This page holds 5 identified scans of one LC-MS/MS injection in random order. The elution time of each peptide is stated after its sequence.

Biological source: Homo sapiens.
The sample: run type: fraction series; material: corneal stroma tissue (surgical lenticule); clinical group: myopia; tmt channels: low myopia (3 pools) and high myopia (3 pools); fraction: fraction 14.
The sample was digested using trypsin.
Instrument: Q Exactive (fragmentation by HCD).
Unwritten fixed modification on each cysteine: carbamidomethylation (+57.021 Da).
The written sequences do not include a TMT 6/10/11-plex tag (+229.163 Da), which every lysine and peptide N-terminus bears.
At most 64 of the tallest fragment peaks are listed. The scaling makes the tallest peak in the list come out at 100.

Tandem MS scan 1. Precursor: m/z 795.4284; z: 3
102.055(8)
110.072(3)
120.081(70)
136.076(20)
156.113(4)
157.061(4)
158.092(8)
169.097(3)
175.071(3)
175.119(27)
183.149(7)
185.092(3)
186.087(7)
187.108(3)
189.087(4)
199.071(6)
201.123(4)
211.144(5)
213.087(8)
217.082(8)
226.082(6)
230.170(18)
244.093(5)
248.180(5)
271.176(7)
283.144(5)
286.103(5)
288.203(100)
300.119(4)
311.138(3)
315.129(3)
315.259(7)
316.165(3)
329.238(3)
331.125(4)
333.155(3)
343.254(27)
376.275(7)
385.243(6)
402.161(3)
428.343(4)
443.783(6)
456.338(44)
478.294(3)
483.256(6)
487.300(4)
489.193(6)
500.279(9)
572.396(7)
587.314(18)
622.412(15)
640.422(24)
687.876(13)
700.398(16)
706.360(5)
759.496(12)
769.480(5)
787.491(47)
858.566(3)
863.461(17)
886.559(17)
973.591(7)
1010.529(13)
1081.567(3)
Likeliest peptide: LLPSFVSSENAFYLSPDIR
Confidence: secure
Fragment annotation: 102.055 = E immonium; 120.081 = F immonium; 136.076 = Y immonium; 157.061 = int SS-H2O; 158.092 = y1-NH3; 169.097 = int VS-H2O; 175.071 = int SS; 175.119 = y1; 183.149 = int LP-CO; 185.092 = int PS; 186.087 = int NA; 187.108 = int VS; 189.087 = int SE-CO; 199.071 = int SE-H2O; 201.123 = int LS; 211.144 = int LP; 213.087 = int PD; 217.082 = int SE; 226.082 = int EN-H2O; 230.170 = cleaved tag; 244.093 = int EN; 271.176 = y2-NH3; 283.144 = int FY-CO; 288.203 = y2; 300.119 = int SPD; 311.138 = int FY; 315.129 = int ENA; 315.259 = a1; 331.125 = int SEN; 333.155 = int NAF; 343.254 = b1; 402.161 = int SENA; 428.343 = a2; 456.338 = b2; 483.256 = y4-NH3; 500.279 = y4; 587.314 = y5; 622.412 = b4-H2O; 640.422 = b4; 700.398 = y6; 759.496 = a5; 769.480 = b5-H2O; 787.491 = b5; 858.566 = a6; 863.461 = y7; 886.559 = b6; 973.591 = b7; 1010.529 = y8; 1081.567 = y9
Eluted at 82.8 min

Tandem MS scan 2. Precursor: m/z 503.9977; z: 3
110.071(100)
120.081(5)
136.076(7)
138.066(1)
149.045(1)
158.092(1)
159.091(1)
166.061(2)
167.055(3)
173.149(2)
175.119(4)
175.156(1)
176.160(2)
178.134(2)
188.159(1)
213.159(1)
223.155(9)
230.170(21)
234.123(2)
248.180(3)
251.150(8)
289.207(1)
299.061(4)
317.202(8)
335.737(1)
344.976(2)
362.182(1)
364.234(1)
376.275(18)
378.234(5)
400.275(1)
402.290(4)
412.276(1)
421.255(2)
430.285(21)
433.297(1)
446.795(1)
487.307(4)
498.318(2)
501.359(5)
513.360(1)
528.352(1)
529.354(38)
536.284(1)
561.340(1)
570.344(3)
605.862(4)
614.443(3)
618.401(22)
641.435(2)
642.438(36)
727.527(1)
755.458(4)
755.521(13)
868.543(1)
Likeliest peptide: SLVLLHLEK
Confidence: secure
Fragment annotation: 110.071 = H immonium; 213.159 = int LV; 223.155 = int LH-CO; 230.170 = cleaved tag; 251.150 = int LH; 289.207 = a1; 317.202 = b1; 364.234 = int LLH; 376.275 = y1; 378.234 = y4++; 402.290 = a2; 412.276 = b2-H2O; 430.285 = b2; 446.795 = b6++; 487.307 = y2-H2O; 498.318 = precursor-NH3+++; 501.359 = a3; 529.354 = b3; 614.443 = a4; 618.401 = y3; 642.438 = b4; 727.527 = a5; 755.458 = y4; 755.521 = b5; 868.543 = y5
Eluted at 60.3 min

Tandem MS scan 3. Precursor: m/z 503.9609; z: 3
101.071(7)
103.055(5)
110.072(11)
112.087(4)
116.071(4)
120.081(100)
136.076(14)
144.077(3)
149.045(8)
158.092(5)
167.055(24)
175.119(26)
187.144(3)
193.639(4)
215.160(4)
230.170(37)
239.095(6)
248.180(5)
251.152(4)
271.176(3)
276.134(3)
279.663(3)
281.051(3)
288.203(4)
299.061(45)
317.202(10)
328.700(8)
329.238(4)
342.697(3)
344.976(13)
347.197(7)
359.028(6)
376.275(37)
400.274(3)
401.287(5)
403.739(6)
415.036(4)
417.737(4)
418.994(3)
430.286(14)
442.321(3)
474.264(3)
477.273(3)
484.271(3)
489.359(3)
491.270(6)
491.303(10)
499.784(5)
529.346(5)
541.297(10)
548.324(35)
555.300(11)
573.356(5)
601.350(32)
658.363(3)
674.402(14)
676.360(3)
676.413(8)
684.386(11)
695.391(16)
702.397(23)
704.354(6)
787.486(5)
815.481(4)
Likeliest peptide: RDGYLFQLLR
Confidence: secure
Fragment annotation: 101.071 = Q immonium; 112.087 = R-NH3 immonium; 120.081 = F immonium; 136.076 = Y immonium; 158.092 = y1-NH3; 175.119 = y1; 193.639 = b1++; 230.170 = cleaved tag; 251.152 = b2++; 271.176 = y2-NH3; 279.663 = b3++; 288.203 = y2; 401.287 = y3; 417.737 = b5++; 484.271 = b2-NH3; 491.270 = b6++; 529.346 = y4; 541.297 = b3-NH3; 555.300 = b7++; 676.413 = y5; 704.354 = b4-NH3
Eluted at 64.0 min

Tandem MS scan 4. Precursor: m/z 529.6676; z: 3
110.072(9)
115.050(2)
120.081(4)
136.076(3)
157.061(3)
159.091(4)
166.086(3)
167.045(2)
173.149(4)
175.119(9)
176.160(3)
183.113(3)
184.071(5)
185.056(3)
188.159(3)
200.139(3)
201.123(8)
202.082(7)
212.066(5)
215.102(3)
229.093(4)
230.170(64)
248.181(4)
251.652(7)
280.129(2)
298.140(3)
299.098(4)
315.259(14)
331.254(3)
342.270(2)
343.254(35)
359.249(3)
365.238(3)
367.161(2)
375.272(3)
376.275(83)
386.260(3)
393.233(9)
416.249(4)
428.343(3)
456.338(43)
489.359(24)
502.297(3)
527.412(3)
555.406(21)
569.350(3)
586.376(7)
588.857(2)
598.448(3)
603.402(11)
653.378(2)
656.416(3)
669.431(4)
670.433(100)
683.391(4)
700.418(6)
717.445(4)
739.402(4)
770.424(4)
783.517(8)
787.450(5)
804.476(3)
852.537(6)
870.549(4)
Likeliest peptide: ILVDISNNLK
Confidence: secure
Fragment annotation: 183.113 = int IS-H2O; 184.071 = int SN-H2O; 201.123 = int IS; 202.082 = int SN; 215.102 = int VD; 229.093 = int NN; 230.170 = cleaved tag; 315.259 = a1; 343.254 = b1; 359.249 = y1-NH3; 376.275 = y1; 428.343 = a2; 456.338 = b2; 489.359 = y2; 527.412 = a3; 555.406 = b3; 586.376 = y3-NH3; 603.402 = y3; 670.433 = b4; 700.418 = y4-NH3; 717.445 = y4; 783.517 = b5; 787.450 = y5-NH3; 804.476 = y5; 852.537 = b6-H2O; 870.549 = b6
Eluted at 75.9 min

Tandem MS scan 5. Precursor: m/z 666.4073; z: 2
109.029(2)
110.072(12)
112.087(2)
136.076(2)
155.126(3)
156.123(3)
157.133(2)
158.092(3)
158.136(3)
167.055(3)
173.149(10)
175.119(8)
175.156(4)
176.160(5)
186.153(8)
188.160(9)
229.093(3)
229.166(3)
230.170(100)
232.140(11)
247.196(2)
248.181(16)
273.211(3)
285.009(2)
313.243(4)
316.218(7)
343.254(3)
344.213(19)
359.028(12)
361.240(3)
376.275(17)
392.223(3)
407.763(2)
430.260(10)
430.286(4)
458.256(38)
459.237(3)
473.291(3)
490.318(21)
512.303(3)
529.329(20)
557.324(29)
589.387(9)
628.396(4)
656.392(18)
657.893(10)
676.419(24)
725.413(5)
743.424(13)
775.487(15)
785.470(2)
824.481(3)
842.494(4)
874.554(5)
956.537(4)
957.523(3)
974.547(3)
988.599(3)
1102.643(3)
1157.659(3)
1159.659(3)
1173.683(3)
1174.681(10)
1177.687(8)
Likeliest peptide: NNVVSVNK
Confidence: secure
Fragment annotation: 230.170 = cleaved tag; 316.218 = a1; 344.213 = b1; 376.275 = y1; 430.260 = a2; 458.256 = b2; 473.291 = y2-NH3; 490.318 = y2; 529.329 = a3; 557.324 = b3; 589.387 = y3; 628.396 = a4; 656.392 = b4; 657.893 = precursor-NH3++; 676.419 = y4; 725.413 = b5-H2O; 743.424 = b5; 775.487 = y5; 824.481 = b6-H2O; 842.494 = b6; 874.554 = y6; 956.537 = b7; 988.599 = y7
Eluted at 28.4 min